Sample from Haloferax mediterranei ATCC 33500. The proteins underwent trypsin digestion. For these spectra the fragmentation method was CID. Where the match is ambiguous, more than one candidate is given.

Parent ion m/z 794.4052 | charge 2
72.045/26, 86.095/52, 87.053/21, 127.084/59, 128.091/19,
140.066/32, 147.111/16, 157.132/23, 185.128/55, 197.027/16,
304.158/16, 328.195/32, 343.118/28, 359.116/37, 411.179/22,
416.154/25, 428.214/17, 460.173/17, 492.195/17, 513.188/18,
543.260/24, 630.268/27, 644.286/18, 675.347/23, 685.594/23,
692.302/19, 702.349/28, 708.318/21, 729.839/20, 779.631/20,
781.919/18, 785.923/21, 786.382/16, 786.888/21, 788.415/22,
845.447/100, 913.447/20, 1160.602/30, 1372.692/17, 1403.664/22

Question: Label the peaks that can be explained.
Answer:
imm L/I 86.095
y1 147.111
a2 157.132
b2 185.128
internal NED 359.116
internal NDW 416.154
b4 428.214
b6 644.286
y5 675.347
y12 2+ 702.349
y6 788.415
y7 845.447
b9 913.447
y10 1160.602
y12 1403.664

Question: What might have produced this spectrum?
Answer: LANEDTVGINDWLK
Confidence: high

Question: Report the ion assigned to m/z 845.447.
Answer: What appears at m/z 845.447 is y7, namely the last 7 residues (GINDWLK), charge 1+.

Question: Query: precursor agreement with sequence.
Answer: Taking 794.4043 as the calculated m/z, the error equals +1.1 ppm.

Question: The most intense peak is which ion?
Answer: m/z 845.447 is labelled y7, which refers to the last 7 residues (GINDWLK), charge 1+.

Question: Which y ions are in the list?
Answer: y1, y5, y6, y7, y10 and y12.